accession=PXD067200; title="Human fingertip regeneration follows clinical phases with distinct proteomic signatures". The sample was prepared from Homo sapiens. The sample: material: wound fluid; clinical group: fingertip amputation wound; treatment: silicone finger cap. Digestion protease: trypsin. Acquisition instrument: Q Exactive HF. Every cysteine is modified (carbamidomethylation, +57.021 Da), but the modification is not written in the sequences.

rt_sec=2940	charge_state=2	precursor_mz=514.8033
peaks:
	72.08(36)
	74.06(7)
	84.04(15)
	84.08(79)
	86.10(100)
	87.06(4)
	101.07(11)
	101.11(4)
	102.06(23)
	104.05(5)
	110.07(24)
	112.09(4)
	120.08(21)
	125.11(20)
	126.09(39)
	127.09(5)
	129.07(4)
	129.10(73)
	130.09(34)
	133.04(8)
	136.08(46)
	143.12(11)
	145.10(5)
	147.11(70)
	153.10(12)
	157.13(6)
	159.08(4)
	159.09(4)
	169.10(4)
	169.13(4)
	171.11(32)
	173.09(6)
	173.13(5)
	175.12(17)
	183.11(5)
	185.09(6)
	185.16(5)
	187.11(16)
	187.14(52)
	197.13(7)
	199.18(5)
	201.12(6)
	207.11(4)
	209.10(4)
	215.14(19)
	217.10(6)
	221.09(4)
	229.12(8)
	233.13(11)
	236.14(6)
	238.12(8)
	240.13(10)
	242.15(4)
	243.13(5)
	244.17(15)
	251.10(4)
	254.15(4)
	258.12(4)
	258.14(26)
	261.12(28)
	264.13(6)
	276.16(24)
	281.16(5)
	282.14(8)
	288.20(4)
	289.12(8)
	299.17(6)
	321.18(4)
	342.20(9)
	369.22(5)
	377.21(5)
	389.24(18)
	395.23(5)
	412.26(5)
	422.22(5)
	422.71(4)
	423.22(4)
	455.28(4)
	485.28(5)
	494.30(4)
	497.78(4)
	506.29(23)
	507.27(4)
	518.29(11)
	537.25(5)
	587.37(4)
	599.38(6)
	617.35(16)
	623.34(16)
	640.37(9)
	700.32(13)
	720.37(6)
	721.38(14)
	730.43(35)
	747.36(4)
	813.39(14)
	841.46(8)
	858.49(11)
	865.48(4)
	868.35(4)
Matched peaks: 72.08 immonium V, 84.04 immonium E-H2O, 84.08 immonium K-NH3, 86.10 immonium L/I, 101.07 immonium Q, 101.11 immonium K, 102.06 immonium E, 129.10 y1-H2O, 130.09 y1-NH3, 143.12 a1, 147.11 y1, 171.11 b1, 258.14 y2-H2O, 276.16 y2, 281.16 b2-H2O, 282.14 b2-NH3, 299.17 b2, 342.20 LVE internal, 389.24 y3, 395.23 b3-NH3, 412.26 b3, 455.28 LVEI internal, 494.30 b4-NH3, 506.29 precursor-NH3++, 518.29 y4, 617.35 y5, 623.34 b5-NH3, 640.37 b5, 730.43 y6, 841.46 y7-NH3, 858.49 y7
Putative peptide: (ac)-KQLVEIEK (prob. 0.90)
Modified residues: acetylation on the N-terminus; Monoisotopic mass: 1027.5914 Da; Matched intensity: 54%; Cleavages seen: 7 of 7; Observed mass: 1027.592 Da